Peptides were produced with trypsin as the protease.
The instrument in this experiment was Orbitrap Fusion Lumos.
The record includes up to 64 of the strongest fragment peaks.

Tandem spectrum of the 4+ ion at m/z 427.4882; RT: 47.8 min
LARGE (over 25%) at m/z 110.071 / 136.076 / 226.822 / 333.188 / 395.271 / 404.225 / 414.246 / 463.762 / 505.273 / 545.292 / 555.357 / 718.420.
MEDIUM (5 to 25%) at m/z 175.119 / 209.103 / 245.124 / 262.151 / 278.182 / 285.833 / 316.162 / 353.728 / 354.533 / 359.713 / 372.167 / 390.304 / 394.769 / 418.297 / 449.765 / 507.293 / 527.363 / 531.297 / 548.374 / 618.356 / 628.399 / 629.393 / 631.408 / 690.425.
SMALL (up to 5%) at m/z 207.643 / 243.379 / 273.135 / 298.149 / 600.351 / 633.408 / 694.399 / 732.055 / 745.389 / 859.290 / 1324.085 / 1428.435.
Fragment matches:
mz,ion
110.07,H immonium
136.08,Y immonium
175.12,y1
209.10,int(HA)
245.12,y2-NH3
262.15,y2
278.18,b2^2
285.83,b4^3
316.16,y3-NH3
333.19,y3
359.71,b3^2
372.17,int(YHA)
390.30,a1
404.23,y4
418.30,b1
463.76,b5^2
505.27,y5
527.36,a2
545.29,b6^2
555.36,b2
600.35,y6-H2O
618.36,y6
690.43,a3
718.42,b3
Candidates:
- (+304.21)-LHYHAYLTAASR: 0.99
Mods: a TMTpro tag on the N-terminus; Elemental formula: C72[13C]7H120N20[15N]2O20; Calculated monoisotopic mass: 1705.9225 Da; Mass error: +0.7 ppm; Share of listed intensity explained: 60%; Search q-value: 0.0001; Observed mass: 1705.924 Da